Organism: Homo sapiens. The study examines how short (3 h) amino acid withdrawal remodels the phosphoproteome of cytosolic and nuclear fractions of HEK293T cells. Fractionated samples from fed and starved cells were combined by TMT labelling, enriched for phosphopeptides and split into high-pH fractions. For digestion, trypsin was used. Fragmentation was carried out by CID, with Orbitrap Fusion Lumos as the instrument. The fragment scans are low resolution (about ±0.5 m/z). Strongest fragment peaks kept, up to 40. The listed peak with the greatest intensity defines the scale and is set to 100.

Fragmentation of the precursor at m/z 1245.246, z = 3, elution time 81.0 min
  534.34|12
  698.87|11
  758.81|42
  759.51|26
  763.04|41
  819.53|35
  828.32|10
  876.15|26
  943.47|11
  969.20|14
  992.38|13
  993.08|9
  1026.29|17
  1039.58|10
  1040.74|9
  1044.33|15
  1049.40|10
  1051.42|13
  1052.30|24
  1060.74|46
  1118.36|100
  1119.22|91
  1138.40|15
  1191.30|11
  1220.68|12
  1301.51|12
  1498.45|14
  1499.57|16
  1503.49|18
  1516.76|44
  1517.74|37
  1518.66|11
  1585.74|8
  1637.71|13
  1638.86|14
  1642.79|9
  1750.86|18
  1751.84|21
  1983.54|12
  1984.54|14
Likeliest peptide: [TMT6plex]-DIDHETVVEEQIIGENS[Phospho]PPDYSEYMTGK[TMT6plex] (prob. 90%)
PTMs: a TMT 6/10/11-plex tag on the N-terminus, phosphorylation on S17 and a TMT 6/10/11-plex tag on K28
Molecular formula: C153[13C]8H248N35[15N]2O60PS
Bond coverage: 12 of 27
Protein match: Transcriptional repressor protein YY1 (YY1, P25490)
Protein's organism: Homo sapiens
Precursor neutral mass: 3732.716 Da
Identified fragments:
  534.34|12 = y3
  698.87|11 = b10++
  758.81|42 = y11++
  759.51|26 = ?
  763.04|41 = b11++
  819.53|35 = b12++
  828.32|10 = y5
  876.15|26 = b13++
  943.47|11 = y15-H3PO4++
  969.20|14 = b15++
  992.38|13 = y15++
  993.08|9 = ?
  1026.29|17 = b16++ or y7-H2O
  1039.58|10 = b7
  1040.74|9 = ?
  1044.33|15 = y7
  1049.40|10 = y16++
  1051.42|13 = ?
  1052.30|24 = ?
  1060.74|46 = b17-H3PO4++
  1118.36|100 = ?
  1119.22|91 = ?
  1138.40|15 = b8
  1191.30|11 = ?
  1220.68|12 = ?
  1301.51|12 = ?
  1498.45|14 = ?
  1499.57|16 = y11-NH3
  1503.49|18 = y24-H2O++
  1516.76|44 = y11
  1517.74|37 = y11 13C
  1518.66|11 = ?
  1585.74|8 = y12-H3PO4
  1637.71|13 = b12
  1638.86|14 = y26++
  1642.79|9 = ?
  1750.86|18 = b13
  1751.84|21 = b13 13C
  1983.54|12 = y15
  1984.54|14 = y15 13C